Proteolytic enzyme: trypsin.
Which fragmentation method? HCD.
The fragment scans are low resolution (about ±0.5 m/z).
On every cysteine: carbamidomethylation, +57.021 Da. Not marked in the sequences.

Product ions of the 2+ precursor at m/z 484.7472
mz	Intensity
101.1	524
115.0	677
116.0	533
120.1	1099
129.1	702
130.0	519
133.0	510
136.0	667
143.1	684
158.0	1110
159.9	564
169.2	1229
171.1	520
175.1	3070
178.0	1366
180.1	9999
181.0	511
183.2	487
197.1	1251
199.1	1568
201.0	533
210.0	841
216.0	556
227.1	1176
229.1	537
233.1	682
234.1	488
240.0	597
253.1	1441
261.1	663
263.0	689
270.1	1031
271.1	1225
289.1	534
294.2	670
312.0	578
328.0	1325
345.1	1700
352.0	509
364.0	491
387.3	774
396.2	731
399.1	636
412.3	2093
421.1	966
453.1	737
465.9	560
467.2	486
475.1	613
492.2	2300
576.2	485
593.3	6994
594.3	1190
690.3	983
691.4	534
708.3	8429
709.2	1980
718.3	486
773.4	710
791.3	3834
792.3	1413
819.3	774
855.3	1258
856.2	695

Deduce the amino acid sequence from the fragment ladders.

Since the precursor at m/z 484.7472 has charge 2+, its neutral mass is 967.480 Da.

Here is the y series, read from the C-terminus and starting from water plus a proton (19.018):
y1 175.1: +156.1 = R
y3 345.1: +170.0 = possibly A + V, or G + L/I
y4 492.2: +147.1 = F
y5 593.3: +101.1 = T
y6 708.3: +115.0 = D
y7 855.3: +147.0 = tentatively F, or M(+15.99)
Mass difference, last y ion to MH+: 113.2 = L/I

Sequence with mass gaps: L[gap 147.0]DTF[gap 170.0]R. Each L may be isoleucine.

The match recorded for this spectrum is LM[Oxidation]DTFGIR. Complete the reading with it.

M[Oxidation] accounts for the 147.0 gap (calc. 147.035).
GI accounts for the 170.0 gap (calc. 170.106).
Peptide mass: 967.480 Da (calculated).

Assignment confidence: near certain
Interpreted peaks:
| m/z | ion |
|---|---|
| 120.1 | imm F |
| 158.0 | y1-NH3 |
| 175.1 | y1 |
| 233.1 | a2 |
| 261.1 | b2 |
| 270.1 | y2-H2O |
| 271.1 | y2-NH3 |
| 345.1 | y3 |
| 492.2 | y4 |
| 576.2 | y5-NH3 |
| 593.3 | y5 |
| 594.3 | y5 iso1 |
| 690.3 | y6-H2O |
| 691.4 | y6-H2O iso1 |
| 708.3 | y6 |
| 709.2 | y6 iso1 |
| 855.3 | y7 |
| 856.2 | y7 iso1 |